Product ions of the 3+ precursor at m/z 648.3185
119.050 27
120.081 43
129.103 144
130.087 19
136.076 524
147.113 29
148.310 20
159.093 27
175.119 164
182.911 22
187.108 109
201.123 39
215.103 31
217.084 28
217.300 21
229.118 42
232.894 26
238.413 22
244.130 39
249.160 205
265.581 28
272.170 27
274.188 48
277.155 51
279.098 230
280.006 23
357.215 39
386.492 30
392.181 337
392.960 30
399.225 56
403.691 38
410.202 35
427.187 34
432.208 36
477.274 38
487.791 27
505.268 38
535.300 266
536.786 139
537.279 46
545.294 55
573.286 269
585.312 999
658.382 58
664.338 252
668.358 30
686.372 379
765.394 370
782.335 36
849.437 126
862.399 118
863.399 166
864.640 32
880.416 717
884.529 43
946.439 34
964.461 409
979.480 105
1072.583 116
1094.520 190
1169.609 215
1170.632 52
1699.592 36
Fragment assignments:
175.119 y1
274.188 y2
535.300 y4
664.338 y5
765.394 y6
880.416 y7
979.480 y8
1094.520 y9
244.130 b2
573.286 b5
686.372 b6
849.437 b7
964.461 b8
862.399 y7-H2O
863.399 y7-NH3
668.358 b6-H2O
946.439 b8-H2O
545.294 a5
658.382 a6
187.108 int(DV-CO)
215.103 int(DV)
217.084 int(SE)
249.160 int(LY-CO)
277.155 int(LY)
279.098 int(YD)
392.181 int(LYD)
505.268 int(ILYD)
120.081 imm. F
136.076 imm. Y
Sequence: KDSEILYDVDTENFVR
Conf.: firm
Other possibilities: none close
Calculated monoisotopic mass: 1941.9320 Da | Explained intensity: 68% | Bonds covered: 11 of 15 | Taxon: Homo sapiens | Observed mass: 1941.934 Da | Order taken from the database: K1-D2, S3-I5, N13-F14

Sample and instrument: Species of origin: Homo sapiens. The peptides come from proteins digested with trypsin. MS/MS fragmentation: HCD.